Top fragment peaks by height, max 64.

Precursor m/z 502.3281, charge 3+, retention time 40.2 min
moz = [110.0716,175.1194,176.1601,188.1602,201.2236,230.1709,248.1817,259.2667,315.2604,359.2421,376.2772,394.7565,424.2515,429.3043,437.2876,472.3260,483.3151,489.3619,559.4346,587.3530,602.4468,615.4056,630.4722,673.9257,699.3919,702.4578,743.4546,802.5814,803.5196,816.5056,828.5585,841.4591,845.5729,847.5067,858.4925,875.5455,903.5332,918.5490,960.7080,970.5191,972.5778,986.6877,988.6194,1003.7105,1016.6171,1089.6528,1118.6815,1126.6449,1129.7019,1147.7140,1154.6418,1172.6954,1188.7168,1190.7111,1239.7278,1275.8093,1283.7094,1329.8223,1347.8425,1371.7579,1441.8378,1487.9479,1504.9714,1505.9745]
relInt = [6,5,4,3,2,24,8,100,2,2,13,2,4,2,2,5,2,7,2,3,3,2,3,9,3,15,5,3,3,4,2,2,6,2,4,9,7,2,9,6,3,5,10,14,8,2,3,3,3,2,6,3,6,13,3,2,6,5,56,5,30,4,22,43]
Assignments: 376.28 (y1), 489.36 (y2), 602.45 (y3), 803.52 (y5), 918.55 (y6), 702.46 (b2), 816.51 (b3), 903.53 (b4), 1016.62 (b5), 1129.70 (b6), 559.43 (a1), 988.62 (a5), 1504.97 (prec), 230.17 (cleaved tag)
Likeliest peptide: [TMT6plex]-K[TMT6plex]DNSLLK[TMT6plex]
Probability: 90%
Monoisotopic mass: 1503.9593 Da; Intensity explained: 22%; Backbone bonds with an ion: 6 of 6; Residues the ladder does not order: none

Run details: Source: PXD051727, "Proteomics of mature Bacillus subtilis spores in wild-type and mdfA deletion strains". Organism: Bacillus subtilis PY79. The sample: strain: PY79; material: mature spores; extract: high pH reversed-phase peptide fraction; fraction: 6. Enzyme: trypsin. Measured on Orbitrap Fusion.